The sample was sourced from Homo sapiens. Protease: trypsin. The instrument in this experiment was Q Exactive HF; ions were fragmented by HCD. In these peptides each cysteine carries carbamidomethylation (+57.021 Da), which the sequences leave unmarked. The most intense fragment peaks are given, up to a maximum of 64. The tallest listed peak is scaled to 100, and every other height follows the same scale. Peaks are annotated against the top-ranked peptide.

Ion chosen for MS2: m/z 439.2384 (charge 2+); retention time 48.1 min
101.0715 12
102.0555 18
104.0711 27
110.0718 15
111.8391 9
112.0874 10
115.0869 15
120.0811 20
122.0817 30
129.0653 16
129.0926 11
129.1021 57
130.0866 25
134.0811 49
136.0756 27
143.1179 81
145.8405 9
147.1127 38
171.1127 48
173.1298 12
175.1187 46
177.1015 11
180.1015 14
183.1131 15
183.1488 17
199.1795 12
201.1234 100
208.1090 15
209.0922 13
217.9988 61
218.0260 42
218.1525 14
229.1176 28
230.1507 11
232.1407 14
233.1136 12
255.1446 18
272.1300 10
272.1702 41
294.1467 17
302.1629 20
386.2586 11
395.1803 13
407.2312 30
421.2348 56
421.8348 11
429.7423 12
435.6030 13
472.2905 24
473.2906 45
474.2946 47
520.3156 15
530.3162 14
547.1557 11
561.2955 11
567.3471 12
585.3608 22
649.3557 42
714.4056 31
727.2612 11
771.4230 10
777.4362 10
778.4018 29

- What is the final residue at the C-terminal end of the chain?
  K = lysine.

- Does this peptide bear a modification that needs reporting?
  Yes - oxidation on M6.

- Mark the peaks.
  * 147.11 = y1 +K
* 294.15 = y2 +M[Oxidation]
* 407.23 = y3 +L
* 520.32 = y4 +L
* 649.36 = y5 +E
* 778.40 = y6 +E
* 229.12 = b2 +VE
* 129.10 = y1-H2O
* 130.09 = y1-NH3
* 230.15 = y2-CH4SO
* 585.36 = y5-CH4SO
* 714.41 = y6-CH4SO
* 201.12 = a2
* 102.06 = E immonium

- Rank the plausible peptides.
  #1 VEELLM[Oxidation]K	confident, 99%